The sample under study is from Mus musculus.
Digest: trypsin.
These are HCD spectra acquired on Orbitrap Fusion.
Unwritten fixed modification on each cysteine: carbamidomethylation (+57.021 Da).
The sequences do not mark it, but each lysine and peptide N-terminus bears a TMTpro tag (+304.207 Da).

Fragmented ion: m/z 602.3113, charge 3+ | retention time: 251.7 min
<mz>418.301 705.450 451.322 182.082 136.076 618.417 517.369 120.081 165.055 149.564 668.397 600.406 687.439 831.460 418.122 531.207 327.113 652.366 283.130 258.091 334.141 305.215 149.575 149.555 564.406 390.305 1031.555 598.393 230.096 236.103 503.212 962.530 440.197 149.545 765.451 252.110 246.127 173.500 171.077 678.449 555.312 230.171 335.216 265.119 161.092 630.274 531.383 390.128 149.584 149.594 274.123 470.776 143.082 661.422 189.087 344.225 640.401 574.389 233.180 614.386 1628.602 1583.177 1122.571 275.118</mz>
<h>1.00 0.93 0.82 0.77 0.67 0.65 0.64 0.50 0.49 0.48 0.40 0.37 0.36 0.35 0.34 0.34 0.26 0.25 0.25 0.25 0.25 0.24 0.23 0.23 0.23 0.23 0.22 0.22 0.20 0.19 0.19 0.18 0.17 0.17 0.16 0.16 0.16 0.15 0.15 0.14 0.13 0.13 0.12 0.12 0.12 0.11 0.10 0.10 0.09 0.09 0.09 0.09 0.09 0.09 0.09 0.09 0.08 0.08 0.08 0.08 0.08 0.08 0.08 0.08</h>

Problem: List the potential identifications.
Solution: LVTSPCCIVTSTY
Certainty: confident

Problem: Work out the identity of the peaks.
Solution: 136.076 imm. Y | 182.082 y1 | 265.119 y2-18 | 283.130 y2 | 305.215 cleaved tag | 390.305 a1 | 418.122 int. PCC | 418.301 b1 | 517.369 b2 | 531.207 int. PCCI | 600.406 b3-18 | 618.417 b3 | 630.274 int. PCCIV | 687.439 b4-18 | 705.450 b4 | 962.530 b6 | 1122.571 b7

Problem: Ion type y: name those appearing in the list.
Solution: y1 and y2.